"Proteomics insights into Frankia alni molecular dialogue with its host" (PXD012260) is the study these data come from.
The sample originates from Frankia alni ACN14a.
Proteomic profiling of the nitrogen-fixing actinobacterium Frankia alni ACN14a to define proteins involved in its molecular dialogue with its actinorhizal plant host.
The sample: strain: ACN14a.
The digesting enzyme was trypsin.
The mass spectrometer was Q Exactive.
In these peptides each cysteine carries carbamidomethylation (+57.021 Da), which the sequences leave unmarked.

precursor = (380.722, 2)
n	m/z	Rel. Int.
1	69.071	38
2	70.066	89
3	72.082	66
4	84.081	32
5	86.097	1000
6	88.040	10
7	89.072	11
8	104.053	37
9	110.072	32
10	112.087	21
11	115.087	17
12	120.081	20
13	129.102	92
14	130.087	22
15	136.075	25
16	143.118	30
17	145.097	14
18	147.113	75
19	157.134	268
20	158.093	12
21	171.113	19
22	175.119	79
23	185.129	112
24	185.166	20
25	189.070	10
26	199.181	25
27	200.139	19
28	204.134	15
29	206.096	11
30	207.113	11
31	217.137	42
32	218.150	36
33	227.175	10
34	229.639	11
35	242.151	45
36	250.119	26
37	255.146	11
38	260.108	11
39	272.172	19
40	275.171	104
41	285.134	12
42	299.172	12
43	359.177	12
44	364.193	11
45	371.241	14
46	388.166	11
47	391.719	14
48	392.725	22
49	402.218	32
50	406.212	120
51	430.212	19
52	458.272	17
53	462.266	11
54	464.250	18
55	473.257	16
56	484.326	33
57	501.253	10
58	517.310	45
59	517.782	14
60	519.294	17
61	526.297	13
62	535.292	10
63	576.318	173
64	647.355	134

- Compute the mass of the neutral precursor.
  The value is 759.429 Da, the product of (m/z − 1.00728) and 2.

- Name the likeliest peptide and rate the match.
  IAGIMGAK
Confidence in the match: 0.99
Close rivals: none

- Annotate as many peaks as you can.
  86.097 (immonium L/I) | 157.134 (a2) | 576.318 (y6) | 647.355 (y7) | 406.212 (y4) | 185.129 (b2) | 275.171 (y3) | 129.102 (y1-H2O) | 147.113 (y1) | 242.151 (b3) | 104.053 (immonium M) | 218.150 (y2) | 84.081 (immonium K-NH3) | 143.118 (internal GI-CO) | 130.087 (y1-NH3) | 171.113 (internal GI) | 200.139 (y2-H2O) | 519.294 (y5) | 359.177 (internal GIMG) | 260.108 (internal MGA) | 189.070 (internal MG)

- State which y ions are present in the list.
  y1, y2, y3, y4, y5, y6 and y7.

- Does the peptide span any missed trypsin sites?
  No, none.

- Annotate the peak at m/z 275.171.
  The signal at m/z 275.171 corresponds to y3, namely the last 3 residues (GAK), charge 1+.